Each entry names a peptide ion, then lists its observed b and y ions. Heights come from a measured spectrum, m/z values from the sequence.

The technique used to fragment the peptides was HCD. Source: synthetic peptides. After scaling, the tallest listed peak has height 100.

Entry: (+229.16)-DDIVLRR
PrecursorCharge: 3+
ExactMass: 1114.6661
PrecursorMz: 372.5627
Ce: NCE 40
peaks:
  672.38: 2  # b4
  573.31: 8  # b3
  543.37: 2  # y4
  460.22: 72  # b2
  444.30: 5  # y3
  386.25: 10  # y6++
  345.20: 22  # b1
  331.22: 3  # y2
  328.73: 12  # y5++
  272.19: 4  # y4++
  222.66: 3  # y3++
  175.12: 100  # y1

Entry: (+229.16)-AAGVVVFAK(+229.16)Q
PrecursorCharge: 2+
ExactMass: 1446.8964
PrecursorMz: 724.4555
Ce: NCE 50
peaks:
  873.54: 2  # b7
  821.51: 1  # y5
  726.47: 11  # b6
  722.44: 3  # y4
  627.40: 37  # b5
  575.37: 5  # y3
  528.33: 75  # b4
  504.33: 8  # y2
  429.27: 100  # b3
  372.24: 41  # b2
  301.21: 66  # b1
  147.08: 2  # y1

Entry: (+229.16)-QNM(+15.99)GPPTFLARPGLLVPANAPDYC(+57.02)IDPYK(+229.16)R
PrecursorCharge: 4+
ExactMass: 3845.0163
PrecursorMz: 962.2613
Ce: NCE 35
peaks:
  1555.78: 4  # y10
  1527.77: 3  # b26++
  1458.72: 1  # y9
  1343.70: 1  # y8
  1252.17: 3  # b22++
  1231.63: 5  # b9
  1194.63: 3  # y19++
  1180.63: 2  # y7
  1146.13: 3  # b20++
  1110.61: 3  # b19++
  1057.57: 4  # y26+++
  1053.59: 1  # b18++
  1020.60: 1  # y6
  1004.51: 1  # y15++
  969.55: 8  # b16++
  954.98: 9  # y14++
  920.01: 3  # b15++
  907.52: 3  # y5
  906.45: 1  # y13++
  870.93: 1  # y12++
  863.47: 2  # b14++
  813.91: 2  # y11++
  792.49: 17  # y4
  778.39: 8  # y10++
  729.89: 3  # b11++
  676.33: 3  # b4
  672.35: 19  # y8++
  619.31: 1  # b3
  472.27: 4  # b2
  454.26: 1  # y5++
  396.75: 100  # y4++
  358.23: 6  # b1
  175.12: 5  # y1
  120.08: 1  # imm. F

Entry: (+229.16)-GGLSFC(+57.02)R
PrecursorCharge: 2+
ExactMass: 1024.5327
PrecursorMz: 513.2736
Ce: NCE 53
peaks:
  739.36: 1  # y6
  569.25: 4  # y4
  544.33: 34  # b4
  482.22: 4  # y3
  457.30: 71  # b3
  344.21: 100  # b2
  335.15: 11  # y2
  287.19: 23  # b1
  175.12: 68  # y1

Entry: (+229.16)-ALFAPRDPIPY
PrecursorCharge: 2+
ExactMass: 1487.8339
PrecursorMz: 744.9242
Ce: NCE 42
peaks:
  1188.64: 7  # y10
  1075.56: 15  # y9
  1000.58: 9  # b7
  885.55: 3  # b6
  857.45: 11  # y7
  632.40: 100  # b4
  561.36: 80  # b3
  549.32: 6  # b8++
  500.79: 73  # b7++
  489.27: 88  # y4
  443.28: 23  # b6++
  414.29: 60  # b2
  392.22: 36  # y3
  301.21: 86  # b1
  279.13: 9  # y2

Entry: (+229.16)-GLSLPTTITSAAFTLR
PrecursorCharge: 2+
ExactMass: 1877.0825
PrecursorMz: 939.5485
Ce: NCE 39
peaks:
  1591.91: 3  # y15
  1489.85: 1  # b13
  1478.82: 11  # y14
  1391.79: 9  # y13
  1342.78: 3  # b12
  1278.71: 74  # y12
  1271.74: 3  # b11
  1200.70: 2  # b10
  1181.65: 6  # y11
  1113.67: 2  # b9
  1080.60: 6  # y10
  1012.62: 5  # b8
  979.56: 6  # y9
  899.54: 11  # b7
  866.47: 11  # y8
  798.49: 7  # b6
  765.43: 5  # y7
  697.44: 1  # b5
  678.39: 4  # y6
  607.36: 5  # y5
  600.39: 55  # b4
  536.32: 4  # y4
  487.31: 100  # b3
  400.28: 36  # b2
  389.25: 4  # y3
  288.20: 6  # y2
  287.19: 32  # b1
  175.12: 26  # y1

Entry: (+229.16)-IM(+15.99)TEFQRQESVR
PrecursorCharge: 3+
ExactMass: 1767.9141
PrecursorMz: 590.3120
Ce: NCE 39
peaks:
  867.45: 3  # b5
  797.91: 3  # b11++
  774.42: 55  # y6
  748.37: 6  # b10++
  720.38: 11  # b4
  713.84: 1  # y11++
  704.86: 6  # b9++
  640.32: 11  # y10++
  618.32: 30  # y5
  591.34: 8  # b3
  589.80: 55  # y9++
  576.31: 4  # b7++
  525.28: 58  # y8++
  490.26: 18  # y4
  451.74: 4  # y7++
  387.71: 6  # y6++
  361.22: 41  # y3
  343.25: 30  # b1
  274.19: 7  # y2
  175.12: 100  # y1